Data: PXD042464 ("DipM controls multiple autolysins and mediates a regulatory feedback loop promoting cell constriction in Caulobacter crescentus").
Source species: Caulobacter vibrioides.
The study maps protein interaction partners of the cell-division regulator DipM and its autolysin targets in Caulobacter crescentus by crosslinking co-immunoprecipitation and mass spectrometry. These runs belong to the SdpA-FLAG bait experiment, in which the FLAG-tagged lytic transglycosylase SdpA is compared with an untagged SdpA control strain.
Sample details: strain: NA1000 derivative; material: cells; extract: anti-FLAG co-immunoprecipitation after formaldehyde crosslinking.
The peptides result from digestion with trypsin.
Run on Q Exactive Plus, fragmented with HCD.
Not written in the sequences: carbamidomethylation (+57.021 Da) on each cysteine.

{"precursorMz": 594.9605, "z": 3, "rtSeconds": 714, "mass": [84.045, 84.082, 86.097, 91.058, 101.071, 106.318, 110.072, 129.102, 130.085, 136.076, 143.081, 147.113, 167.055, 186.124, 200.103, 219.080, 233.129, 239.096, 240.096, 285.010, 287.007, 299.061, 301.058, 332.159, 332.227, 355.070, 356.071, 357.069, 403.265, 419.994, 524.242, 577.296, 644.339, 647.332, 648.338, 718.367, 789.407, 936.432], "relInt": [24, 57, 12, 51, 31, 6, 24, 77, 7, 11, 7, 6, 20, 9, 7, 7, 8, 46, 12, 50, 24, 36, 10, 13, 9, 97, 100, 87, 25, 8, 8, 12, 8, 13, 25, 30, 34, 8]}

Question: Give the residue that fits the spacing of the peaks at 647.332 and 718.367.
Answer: The difference is 71.035, which corresponds to alanine (A), residue mass 71.037.

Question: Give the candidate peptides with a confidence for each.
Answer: KSTPYAAQM(ox)AAEDAGKK - 99%

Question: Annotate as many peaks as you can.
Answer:
147.113	y1
332.227	y3
403.265	y4
647.332	y6
718.367	y7
789.407	y8
936.432	y9
577.296	b5
648.338	b6
129.102	y1-H2O
130.085	y1-NH3
524.242	b10-H2O++
84.045	imm. E-H2O
84.082	imm. K-NH3
101.071	imm. Q
136.076	imm. Y

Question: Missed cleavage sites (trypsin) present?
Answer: Missed cleavage count: 2; located after K1 and K16.

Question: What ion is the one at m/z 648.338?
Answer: m/z 648.338 is labelled b6, which refers to the first 6 residues (KSTPYA), charge 1+.